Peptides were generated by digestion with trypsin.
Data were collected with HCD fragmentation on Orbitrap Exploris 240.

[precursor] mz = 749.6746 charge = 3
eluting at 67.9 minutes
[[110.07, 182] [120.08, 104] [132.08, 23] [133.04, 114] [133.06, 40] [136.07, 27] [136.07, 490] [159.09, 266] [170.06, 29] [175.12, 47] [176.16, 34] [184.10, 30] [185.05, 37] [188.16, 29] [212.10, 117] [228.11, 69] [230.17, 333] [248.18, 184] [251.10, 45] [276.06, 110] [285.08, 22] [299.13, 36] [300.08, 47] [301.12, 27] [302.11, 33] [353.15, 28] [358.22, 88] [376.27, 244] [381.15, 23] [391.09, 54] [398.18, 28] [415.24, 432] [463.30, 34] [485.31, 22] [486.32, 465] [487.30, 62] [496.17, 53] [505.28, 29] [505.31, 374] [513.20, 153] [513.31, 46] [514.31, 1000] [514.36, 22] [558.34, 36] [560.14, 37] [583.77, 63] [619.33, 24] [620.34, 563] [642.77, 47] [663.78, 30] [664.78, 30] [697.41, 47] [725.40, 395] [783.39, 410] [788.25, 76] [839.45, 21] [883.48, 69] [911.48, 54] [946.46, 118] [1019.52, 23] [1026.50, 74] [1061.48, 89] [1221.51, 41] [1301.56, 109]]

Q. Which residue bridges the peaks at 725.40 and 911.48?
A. The residue mass of tryptophan (W) is 186.08, which matches the gap of 186.08.

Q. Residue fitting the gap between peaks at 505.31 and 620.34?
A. They sit 115.03 apart, and that matches aspartate (D) (residue mass 115.03).

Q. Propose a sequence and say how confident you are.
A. [+229.1629]-QGVPNWDC[+57.0215]DYYDEK[+229.1629] - firm, 99%

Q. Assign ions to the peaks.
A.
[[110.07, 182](?) [120.08, 104](?) [132.08, 23](?) [133.04, 114](imm(C(cam))) [133.06, 40](?) [136.07, 27](?) [136.07, 490](imm(Y)) [159.09, 266](imm(W)) [170.06, 29](?) [175.12, 47](?) [176.16, 34](?) [184.10, 30](int. PN-28) [185.05, 37](?) [188.16, 29](?) [212.10, 117](int. PN) [228.11, 69](?) [230.17, 333](cleaved tag) [248.18, 184](?) [251.10, 45](?) [276.06, 110](int. DC[+57.0215]) [285.08, 22](?) [299.13, 36](?) [300.08, 47](?) [301.12, 27](int. NW) [302.11, 33](int. WD) [353.15, 28](?) [358.22, 88](b1) [376.27, 244](y1) [381.15, 23](?) [391.09, 54](int. DC[+57.0215]D) [398.18, 28](int. PNW) [415.24, 432](b2) [463.30, 34](?) [485.31, 22](?) [486.32, 465](a3) [487.30, 62](y2-18) [496.17, 53](?) [505.28, 29](?) [505.31, 374](y2) [513.20, 153](int. PNWD) [513.31, 46](?) [514.31, 1000](b3) [514.36, 22](?) [558.34, 36](?) [560.14, 37](?) [583.77, 63](?) [619.33, 24](?) [620.34, 563](y3) [642.77, 47](?) [663.78, 30](?) [664.78, 30](?) [697.41, 47](a5) [725.40, 395](b5) [783.39, 410](y4) [788.25, 76](int. PNWDC[+57.0215]D) [839.45, 21](?) [883.48, 69](a6) [911.48, 54](b6) [946.46, 118](y5) [1019.52, 23](?) [1026.50, 74](b7) [1061.48, 89](y6) [1221.51, 41](y7) [1301.56, 109](b9)]